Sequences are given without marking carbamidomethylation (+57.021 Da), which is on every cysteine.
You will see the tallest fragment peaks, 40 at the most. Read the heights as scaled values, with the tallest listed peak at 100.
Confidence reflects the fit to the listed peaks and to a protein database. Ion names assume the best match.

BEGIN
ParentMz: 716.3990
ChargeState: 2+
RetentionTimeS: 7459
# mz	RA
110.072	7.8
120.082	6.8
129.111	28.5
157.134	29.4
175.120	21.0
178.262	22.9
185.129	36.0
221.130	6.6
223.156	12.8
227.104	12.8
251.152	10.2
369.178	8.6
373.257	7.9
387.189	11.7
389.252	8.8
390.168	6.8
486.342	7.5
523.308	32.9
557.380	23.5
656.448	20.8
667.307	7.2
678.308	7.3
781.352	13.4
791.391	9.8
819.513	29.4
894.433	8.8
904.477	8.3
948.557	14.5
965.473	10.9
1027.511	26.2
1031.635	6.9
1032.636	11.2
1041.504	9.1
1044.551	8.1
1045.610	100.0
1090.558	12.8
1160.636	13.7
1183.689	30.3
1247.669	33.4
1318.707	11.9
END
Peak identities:
| m/z | ion |
|---|---|
| 157.134 | a2 |
| 175.120 | y1 |
| 185.129 | b2 |
| 227.104 | int. PE |
| 369.178 | b4-H2O |
| 373.257 | y3 |
| 387.189 | b4 |
| 390.168 | int. PEY |
| 486.342 | y4 |
| 523.308 | y9²⁺ |
| 557.380 | y5 |
| 656.448 | y6 |
| 819.513 | y7 |
| 948.557 | y8 |
| 1045.610 | y9 |
| 1160.636 | y10 |
| 1247.669 | y11 |
| 1318.707 | y12 |
Top hit: IASDPEYVAIVVR
Conf.: 99%
Chemical formula: C65H106N16O20
Share of listed intensity explained: 61%
Cleavages seen: 11 of 12
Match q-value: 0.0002
From protein: Uncharacterized protein (RHE_CH01988, Q2K8R3)
Residues: 101-113
Protein's organism: Rhizobium etli
Order not fixed by the main ion series: none

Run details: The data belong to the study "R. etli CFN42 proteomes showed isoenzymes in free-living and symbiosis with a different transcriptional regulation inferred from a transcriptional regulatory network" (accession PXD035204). Derived from Rhizobium etli CFN 42. The sample: strain: CFN42; material: bacteroids from root nodules; setting: symbiosis with Phaseolus vulgaris; time: 18 days post-inoculation. Protein cleavage by trypsin. Instrument: LTQ; fragmentation: HCD.